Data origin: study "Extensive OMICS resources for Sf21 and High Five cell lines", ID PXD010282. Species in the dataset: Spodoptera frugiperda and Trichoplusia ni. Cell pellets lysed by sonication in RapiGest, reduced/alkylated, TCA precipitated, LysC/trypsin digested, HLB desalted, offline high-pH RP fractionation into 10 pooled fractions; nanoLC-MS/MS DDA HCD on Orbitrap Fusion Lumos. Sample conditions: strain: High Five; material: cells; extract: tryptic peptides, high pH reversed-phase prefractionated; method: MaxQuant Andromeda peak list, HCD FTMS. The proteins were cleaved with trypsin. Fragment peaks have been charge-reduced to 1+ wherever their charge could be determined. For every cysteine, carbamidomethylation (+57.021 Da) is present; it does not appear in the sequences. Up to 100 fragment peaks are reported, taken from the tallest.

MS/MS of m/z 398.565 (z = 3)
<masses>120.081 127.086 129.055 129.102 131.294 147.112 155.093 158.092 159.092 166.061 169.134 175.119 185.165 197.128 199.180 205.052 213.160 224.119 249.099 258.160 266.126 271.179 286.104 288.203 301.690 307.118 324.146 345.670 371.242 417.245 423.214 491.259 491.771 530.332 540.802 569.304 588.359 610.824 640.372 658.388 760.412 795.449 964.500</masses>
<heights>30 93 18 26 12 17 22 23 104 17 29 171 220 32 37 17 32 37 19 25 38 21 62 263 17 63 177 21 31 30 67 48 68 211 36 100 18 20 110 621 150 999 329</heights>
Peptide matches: {"LVWHQLEIR": 0.50, "IVWHQLELR": 0.50}
Leucine and isoleucine cannot be told apart here.
Annotation, assuming the first: 175.119 y1; 288.203 y2; 417.245 y3; 530.332 y4; 658.388 y5; 795.449 y6; 540.802 y8++; 213.160 b2; 158.092 y1-NH3; 271.179 y2-NH3; 640.372 y5-H2O; 964.500 y7-NH3; 760.412 b6-NH3; 185.165 a2; 371.242 a3; 266.126 HQ internal; 324.146 WH internal; 423.214 VWH internal; 159.092 W immonium